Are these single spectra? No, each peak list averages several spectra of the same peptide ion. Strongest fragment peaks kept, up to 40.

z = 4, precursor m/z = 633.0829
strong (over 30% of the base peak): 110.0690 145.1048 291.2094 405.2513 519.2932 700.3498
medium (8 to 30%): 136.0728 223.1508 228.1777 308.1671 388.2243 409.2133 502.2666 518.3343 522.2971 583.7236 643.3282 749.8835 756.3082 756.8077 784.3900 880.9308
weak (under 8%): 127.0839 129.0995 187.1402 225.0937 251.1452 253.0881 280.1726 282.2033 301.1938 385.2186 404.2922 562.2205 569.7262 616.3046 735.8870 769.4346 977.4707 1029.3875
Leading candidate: [iTRAQ4plex]-YTLFDK[iTRAQ4plex]NDNVFDHINNK[iTRAQ4plex]
Confidence: 99%
Modified residues: an iTRAQ 4-plex tag on the N-terminus, an iTRAQ 4-plex tag on K6 and an iTRAQ 4-plex tag on K17
Calculated mass: 2528.3025 Da
Share of listed intensity explained: 80%
Residues the ladder does not order: F4-D5, K6-D8, F11-D12, H13-I14
Fragment ions:
Imm-H 110.0690
Imm-Y 136.0728
intact tag 145.1048
int. HI-CO 223.1508
int. DH-CO 225.0937
int. HI 251.1452
int. DH 253.0881
a1 280.1726
y1 291.2094
b1 308.1671
y5^2 385.2186
y2-NH3 388.2243
y2 405.2513
b2 409.2133
y3-NH3 502.2666
y3 519.2932
b3 522.2971
int. K[iTRAQ4plex]NDN 616.3046
b8^2 643.3282
b9^2 700.3498
b10^2 749.8835
y5 769.4346
b5 784.3900
b12^2 880.9308

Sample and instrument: Species of origin: Plasmodium falciparum. Ions fragmented via HCD.